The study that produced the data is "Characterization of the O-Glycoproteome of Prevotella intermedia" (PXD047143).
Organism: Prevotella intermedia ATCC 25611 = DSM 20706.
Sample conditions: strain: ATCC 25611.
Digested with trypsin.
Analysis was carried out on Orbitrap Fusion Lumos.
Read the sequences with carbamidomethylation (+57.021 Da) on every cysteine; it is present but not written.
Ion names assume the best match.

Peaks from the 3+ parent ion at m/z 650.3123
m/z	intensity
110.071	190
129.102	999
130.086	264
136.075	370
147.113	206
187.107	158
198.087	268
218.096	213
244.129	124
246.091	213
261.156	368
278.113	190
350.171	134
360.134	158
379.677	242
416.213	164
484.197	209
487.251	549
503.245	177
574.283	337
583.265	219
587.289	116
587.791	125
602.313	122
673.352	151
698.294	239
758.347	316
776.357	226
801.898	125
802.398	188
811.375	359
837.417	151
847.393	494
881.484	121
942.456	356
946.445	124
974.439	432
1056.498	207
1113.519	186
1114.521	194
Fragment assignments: 147.113 -> y1 +K; 261.156 -> y2 +N; 487.251 -> y4 +PE; 244.129 -> y4^2; 574.283 -> y5 +S; 776.357 -> y6 +W[Oxidation]; 847.393 -> y7 +A; 801.898 -> y13^2; 946.445 -> y16^2 +SAM; 484.197 -> b5; 583.265 -> b6 +V; 698.294 -> b7 +D; 811.375 -> b8 +L; 974.439 -> b9 +Y; 587.289 -> b11^2 +KA; 129.102 -> y1-H2O; 130.086 -> y1-NH3; 758.347 -> y6-H2O; 379.677 -> y6-H2O^2; 198.087 -> b3-H2O; 110.071 -> imm H; 136.075 -> imm Y; 587.791 -> b11^2 iso1; 802.398 -> y13^2 iso1
Top candidate: GSAMHVDLYKAW[Oxidation]SPENK
Probability correct: 99%
Modified residues: oxidation on W12
Calculated monoisotopic mass: 1947.9149 Da
Mass error: +0.1 ppm
Bonds covered: 13 of 16
Observed mass: 1947.915 Da